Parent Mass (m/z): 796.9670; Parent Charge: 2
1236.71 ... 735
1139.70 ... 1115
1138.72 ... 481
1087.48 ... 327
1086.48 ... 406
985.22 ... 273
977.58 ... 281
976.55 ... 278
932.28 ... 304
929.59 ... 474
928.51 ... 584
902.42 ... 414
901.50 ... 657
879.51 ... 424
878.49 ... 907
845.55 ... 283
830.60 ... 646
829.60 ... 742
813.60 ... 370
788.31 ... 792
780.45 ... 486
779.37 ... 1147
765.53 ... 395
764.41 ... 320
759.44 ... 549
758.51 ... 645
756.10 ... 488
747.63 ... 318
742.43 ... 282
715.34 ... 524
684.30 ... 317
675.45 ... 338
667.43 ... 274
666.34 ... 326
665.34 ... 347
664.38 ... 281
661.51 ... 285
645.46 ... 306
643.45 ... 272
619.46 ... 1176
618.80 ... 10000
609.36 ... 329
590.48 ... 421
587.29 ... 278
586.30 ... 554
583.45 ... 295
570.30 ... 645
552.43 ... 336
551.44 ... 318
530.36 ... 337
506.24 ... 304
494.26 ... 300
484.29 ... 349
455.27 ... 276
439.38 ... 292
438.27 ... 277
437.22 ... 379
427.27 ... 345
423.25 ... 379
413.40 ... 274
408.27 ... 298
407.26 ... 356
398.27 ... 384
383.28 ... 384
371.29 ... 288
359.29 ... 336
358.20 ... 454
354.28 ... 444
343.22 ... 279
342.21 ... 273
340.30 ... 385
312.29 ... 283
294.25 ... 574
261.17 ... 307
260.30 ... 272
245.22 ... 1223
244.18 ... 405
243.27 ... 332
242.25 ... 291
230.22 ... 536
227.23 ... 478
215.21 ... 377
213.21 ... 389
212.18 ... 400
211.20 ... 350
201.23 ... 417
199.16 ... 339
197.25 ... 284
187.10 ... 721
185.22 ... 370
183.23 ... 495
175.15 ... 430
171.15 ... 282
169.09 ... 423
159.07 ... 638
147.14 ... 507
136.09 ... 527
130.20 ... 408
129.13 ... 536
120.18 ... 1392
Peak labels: 147.14 is y(1), 260.30 is y(2), 645.46 is y(6), 758.51 is y(7), 829.60 is y(8), 928.51 is y(9), 1138.72 is y(11), 618.80 is y(12)++, 245.22 is b(2), 358.20 is b(3), 552.43 is b(5), 665.34 is b(6), 764.41 is b(7), 129.13 is y(1)-H2O, 242.25 is y(2)-H2O, 227.23 is b(2)-H2O, 340.30 is b(3)-H2O, 437.22 is b(4)-H2O, 427.27 is a(4)
Candidates:
- EDLPPLVALTANVLK [99%]
Mods: none; Calculated mass: 1591.9185 Da; Bond coverage: 10 of 14; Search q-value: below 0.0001; Measured neutral mass: 1591.919 Da; Order not shown by the fragments: E1-D2, T10-V13

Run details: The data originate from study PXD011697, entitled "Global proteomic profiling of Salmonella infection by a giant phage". The analysed material came from Salmonella phage SPN3US. Sample details: material: cells; medium: M9CA medium with glucose. Cleavage enzyme: trypsin. Recorded on Orbitrap Fusion Lumos. Fragment tolerance: 0.5 m/z.